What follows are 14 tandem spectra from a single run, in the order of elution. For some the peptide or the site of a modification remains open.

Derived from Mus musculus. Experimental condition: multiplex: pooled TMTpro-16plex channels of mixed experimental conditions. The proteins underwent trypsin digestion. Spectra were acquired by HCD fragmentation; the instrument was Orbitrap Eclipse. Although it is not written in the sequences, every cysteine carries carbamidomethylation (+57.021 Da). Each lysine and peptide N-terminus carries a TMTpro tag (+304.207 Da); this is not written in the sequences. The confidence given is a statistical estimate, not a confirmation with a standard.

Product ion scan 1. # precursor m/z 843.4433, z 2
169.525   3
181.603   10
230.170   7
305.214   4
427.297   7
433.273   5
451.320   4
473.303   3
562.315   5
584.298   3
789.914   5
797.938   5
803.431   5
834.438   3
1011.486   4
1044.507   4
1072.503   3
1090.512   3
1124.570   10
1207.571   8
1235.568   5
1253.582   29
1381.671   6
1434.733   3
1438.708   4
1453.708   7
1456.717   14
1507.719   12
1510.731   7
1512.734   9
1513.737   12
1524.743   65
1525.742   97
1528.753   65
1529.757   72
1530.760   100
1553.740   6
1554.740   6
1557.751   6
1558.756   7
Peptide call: unknown

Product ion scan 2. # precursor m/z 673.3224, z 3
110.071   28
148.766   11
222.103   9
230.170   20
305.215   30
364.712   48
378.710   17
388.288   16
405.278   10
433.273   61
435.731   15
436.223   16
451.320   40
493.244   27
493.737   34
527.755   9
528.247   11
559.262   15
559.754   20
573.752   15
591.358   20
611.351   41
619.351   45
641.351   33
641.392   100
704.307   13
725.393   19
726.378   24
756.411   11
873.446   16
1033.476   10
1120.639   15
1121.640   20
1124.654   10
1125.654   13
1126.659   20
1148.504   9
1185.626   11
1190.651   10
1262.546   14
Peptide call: QWHNDCFN[+0.9840]CK, probability 0.98
Share of listed intensity explained: 48%
Ions assigned:
- 451.320: y1
- 611.351: y2
- 726.378: y3
- 873.446: y4
- 1033.476: y5
- 1148.504: y6
- 1262.546: y7
- 433.273: b1
- 619.351: b2
- 756.411: b3
- 378.710: b3^2+
- 435.731: b4^2+
- 493.244: b5^2+
- 704.307: b8^2+
- 405.278: a1
- 591.358: a2
- 110.071: Imm-H
- 305.215: intact tag

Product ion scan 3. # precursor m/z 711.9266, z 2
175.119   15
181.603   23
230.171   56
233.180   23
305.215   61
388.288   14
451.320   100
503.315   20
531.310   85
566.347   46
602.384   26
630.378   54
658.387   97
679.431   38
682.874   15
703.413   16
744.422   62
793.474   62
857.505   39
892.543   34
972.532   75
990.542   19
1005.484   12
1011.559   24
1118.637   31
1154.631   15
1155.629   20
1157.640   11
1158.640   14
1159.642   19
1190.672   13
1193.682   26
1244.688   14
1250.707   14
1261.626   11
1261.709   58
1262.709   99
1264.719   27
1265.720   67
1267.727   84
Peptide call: PEVNLDK, probability 0.98
Share of listed intensity explained: 47%
Ions assigned:
- 451.320: y1
- 566.347: y2
- 679.431: y3
- 793.474: y4
- 892.543: y5
- 531.310: b2
- 630.378: b3
- 744.422: b4
- 857.505: b5
- 972.532: b6
- 503.315: a2
- 602.384: a3
- 703.413: precursor-NH3^2+
- 305.215: intact tag

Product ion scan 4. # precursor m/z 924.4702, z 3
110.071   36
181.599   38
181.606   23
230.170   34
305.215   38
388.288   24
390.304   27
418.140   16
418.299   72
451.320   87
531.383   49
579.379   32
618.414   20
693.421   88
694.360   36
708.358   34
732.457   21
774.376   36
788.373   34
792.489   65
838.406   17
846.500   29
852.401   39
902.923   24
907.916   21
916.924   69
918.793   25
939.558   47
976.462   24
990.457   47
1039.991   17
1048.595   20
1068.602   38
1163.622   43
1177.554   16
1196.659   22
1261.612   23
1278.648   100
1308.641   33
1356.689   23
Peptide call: ILSNNTTDDHCQEFVNQK, probability 0.99
Share of listed intensity explained: 81%
Ions assigned:
- 451.320: y1
- 579.379: y2
- 693.421: y3
- 792.489: y4
- 939.558: y5
- 1068.602: y6
- 1196.659: y7
- 1356.689: y8
- 1177.554: y17^2+
- 418.299: b1
- 531.383: b2
- 618.414: b3
- 732.457: b4
- 846.500: b5
- 1048.595: b7
- 1163.622: b8
- 1278.648: b9
- 708.358: b10^2+
- 788.373: b11^2+
- 852.401: b12^2+
- 916.924: b13^2+
- 990.457: b14^2+
- 1039.991: b15^2+
- 1261.612: b9-NH3
- 907.916: b13-H2O^2+
- 390.304: a1
- 918.793: precursor-NH3^3+
- 418.140: internal-CQE
- 110.071: Imm-H
- 305.215: intact tag

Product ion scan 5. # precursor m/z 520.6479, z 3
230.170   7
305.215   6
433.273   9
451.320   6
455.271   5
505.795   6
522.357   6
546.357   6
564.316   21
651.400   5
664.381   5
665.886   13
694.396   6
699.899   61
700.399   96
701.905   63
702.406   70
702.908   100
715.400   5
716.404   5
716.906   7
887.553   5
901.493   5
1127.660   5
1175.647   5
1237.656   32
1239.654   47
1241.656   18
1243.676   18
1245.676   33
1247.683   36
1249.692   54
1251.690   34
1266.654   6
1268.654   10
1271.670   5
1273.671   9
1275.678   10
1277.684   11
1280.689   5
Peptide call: QIIVEEAK + a sodium ion in place of a proton (+21.982 Da) (site open), probability 0.40
Ions assigned:
- 451.320: y1
- 522.357: y2
- 901.493: y5
- 1127.660: y7
- 433.273: b1
- 546.357: b2
- 887.553: b5
- 305.215: intact tag

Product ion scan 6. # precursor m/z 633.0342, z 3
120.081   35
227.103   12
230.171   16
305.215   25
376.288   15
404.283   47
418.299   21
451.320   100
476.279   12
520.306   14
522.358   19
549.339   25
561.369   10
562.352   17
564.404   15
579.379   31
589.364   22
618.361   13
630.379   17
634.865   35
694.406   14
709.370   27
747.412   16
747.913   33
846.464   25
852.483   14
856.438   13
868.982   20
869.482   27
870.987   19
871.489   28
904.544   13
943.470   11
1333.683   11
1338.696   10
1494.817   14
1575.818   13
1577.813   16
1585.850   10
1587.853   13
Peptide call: VPEPGVPTETIK + a sodium ion in place of a proton (+21.982 Da) (site open), probability 0.30; else NGIQEFPENIK, probability 0.25
The evidence is split between these peptides.
Ions assigned, assuming the first:
- 451.320: y1
- 564.404: y2
- 747.412: y11^2+
- 404.283: b1
- 630.379: b3
- 1333.683: b10
- 376.288: a1
- 305.215: intact tag

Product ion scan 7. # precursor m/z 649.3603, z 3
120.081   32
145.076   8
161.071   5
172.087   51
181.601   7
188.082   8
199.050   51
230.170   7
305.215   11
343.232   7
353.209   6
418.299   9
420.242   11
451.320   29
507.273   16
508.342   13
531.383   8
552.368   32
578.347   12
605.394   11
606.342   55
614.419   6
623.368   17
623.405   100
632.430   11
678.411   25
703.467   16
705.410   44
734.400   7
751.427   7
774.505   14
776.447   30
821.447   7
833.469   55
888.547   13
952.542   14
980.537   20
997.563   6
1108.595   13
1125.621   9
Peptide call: LITAANFCQN[+0.9840]GK, probability 0.99
Share of listed intensity explained: 31%
Ions assigned:
- 451.320: y1
- 508.342: y2
- 623.368: y3
- 751.427: y4
- 418.299: b1
- 531.383: b2
- 632.430: b3
- 703.467: b4
- 774.505: b5
- 888.547: b6
- 606.342: y3-NH3
- 734.400: y4-NH3
- 614.419: b3-H2O
- 120.081: Imm-F
- 305.215: intact tag

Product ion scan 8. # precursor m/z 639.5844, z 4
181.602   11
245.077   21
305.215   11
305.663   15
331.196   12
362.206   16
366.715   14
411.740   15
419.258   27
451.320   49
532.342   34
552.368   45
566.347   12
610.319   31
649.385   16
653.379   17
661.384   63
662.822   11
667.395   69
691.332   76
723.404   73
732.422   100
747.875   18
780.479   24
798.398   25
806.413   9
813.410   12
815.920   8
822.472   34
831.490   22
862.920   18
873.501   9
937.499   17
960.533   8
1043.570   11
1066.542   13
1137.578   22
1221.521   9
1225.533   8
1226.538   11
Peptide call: none found

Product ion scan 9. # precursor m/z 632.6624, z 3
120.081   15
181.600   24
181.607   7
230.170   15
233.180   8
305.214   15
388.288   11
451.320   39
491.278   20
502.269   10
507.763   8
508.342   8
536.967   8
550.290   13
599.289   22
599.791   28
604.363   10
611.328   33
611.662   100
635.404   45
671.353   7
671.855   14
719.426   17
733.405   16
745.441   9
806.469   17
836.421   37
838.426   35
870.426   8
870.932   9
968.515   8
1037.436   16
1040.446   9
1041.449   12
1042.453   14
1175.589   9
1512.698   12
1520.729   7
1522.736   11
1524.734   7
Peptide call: ADIEM[+15.9949]PFDPSK plus a sodium ion in place of a proton (+21.982 Da), site not determined, probability 0.85
Ions assigned:
- 451.320: y1
- 635.404: y3
- 1520.729: y10
- 491.278: b2
- 604.363: b3
- 733.405: b4
- 611.328: precursor-CH4SO^3+
- 120.081: Imm-F
- 305.214: intact tag

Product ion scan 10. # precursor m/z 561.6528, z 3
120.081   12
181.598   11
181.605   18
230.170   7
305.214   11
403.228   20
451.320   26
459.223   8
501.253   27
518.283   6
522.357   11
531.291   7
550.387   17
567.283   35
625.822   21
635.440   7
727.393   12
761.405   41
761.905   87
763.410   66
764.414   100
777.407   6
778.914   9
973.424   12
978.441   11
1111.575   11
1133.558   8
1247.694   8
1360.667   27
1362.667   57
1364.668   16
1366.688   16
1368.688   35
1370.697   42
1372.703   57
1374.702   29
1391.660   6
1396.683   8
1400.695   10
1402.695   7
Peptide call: none found

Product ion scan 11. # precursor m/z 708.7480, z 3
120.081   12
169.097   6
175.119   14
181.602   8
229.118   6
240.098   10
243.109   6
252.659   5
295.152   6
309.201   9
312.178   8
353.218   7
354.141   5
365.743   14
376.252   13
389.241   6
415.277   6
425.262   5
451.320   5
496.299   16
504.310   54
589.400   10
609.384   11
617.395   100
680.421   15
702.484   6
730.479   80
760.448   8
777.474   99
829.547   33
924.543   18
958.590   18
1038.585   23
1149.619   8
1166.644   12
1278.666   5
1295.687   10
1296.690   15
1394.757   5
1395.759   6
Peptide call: AQLLVEQNFPAIAIHR, probability 0.99
Share of listed intensity explained: 91%
Ions assigned:
- 175.119: y1
- 312.178: y2
- 425.262: y3
- 496.299: y4
- 609.384: y5
- 680.421: y6
- 777.474: y7
- 389.241: y7^2+
- 924.543: y8
- 1038.585: y9
- 1166.644: y10
- 1295.687: y11
- 1394.757: y12
- 376.252: b1
- 504.310: b2
- 617.395: b3
- 730.479: b4
- 829.547: b5
- 958.590: b6
- 295.152: y2-NH3
- 760.448: y7-NH3
- 1149.619: y10-NH3
- 1278.666: y11-NH3
- 589.400: a3
- 702.484: a4
- 169.097: internal-PA
- 229.118: internal-VE
- 243.109: internal-QN
- 353.218: internal-PAIA
- 120.081: Imm-F
- 1296.690: y11 M+1
- 1395.759: y12 M+1

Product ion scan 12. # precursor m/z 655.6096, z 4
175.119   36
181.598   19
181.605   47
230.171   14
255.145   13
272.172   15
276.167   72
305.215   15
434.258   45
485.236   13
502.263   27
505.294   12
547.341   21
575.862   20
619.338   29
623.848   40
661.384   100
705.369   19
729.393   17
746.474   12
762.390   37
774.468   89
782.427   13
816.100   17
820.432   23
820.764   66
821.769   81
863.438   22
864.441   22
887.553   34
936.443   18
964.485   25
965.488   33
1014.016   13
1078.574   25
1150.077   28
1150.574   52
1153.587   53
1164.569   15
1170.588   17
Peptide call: EANMEGIVTIMGLKPETR + a sodium ion in place of a proton (+21.982 Da) (site open), probability 0.40
Ions assigned:
- 175.119: y1
- 276.167: y2
- 502.263: y4
- 729.393: y17^3+
- 434.258: b1
- 505.294: b2
- 619.338: b3
- 1170.588: b8
- 485.236: y4-NH3
- 305.215: intact tag

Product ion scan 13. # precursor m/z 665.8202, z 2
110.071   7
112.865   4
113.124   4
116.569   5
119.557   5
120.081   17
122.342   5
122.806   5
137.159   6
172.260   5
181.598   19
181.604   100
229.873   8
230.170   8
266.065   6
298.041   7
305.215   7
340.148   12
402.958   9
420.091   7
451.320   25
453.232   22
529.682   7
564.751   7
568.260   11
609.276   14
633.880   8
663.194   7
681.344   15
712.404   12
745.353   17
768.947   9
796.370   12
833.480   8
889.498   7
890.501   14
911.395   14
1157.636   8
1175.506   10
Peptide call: DDDIDIDAI with a sodium ion in place of a proton (+21.982 Da); the site is not settled, probability 0.90
Ions assigned:
- 340.148: y3
- 453.232: y4
- 568.260: y5
- 681.344: y6
- 796.370: y7
- 911.395: y8
- 305.215: intact tag

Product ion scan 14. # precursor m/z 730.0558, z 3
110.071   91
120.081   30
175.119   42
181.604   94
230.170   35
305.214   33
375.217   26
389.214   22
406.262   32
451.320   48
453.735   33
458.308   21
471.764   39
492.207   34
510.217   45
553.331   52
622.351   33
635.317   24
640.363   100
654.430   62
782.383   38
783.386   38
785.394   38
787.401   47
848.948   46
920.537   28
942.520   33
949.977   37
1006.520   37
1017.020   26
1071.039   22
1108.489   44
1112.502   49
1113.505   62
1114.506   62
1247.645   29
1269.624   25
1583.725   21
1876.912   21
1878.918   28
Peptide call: GFGFVTFADPASVDK, carrying a sodium ion in place of a proton (+21.982 Da) at an undetermined site, probability 0.35; else IPCRNSGSDGSPSPLLAR, probability 0.20
The evidence is split between these peptides.
Ions assigned, assuming the first:
- 451.320: y1
- 920.537: y6
- 120.081: Imm-F
- 305.214: intact tag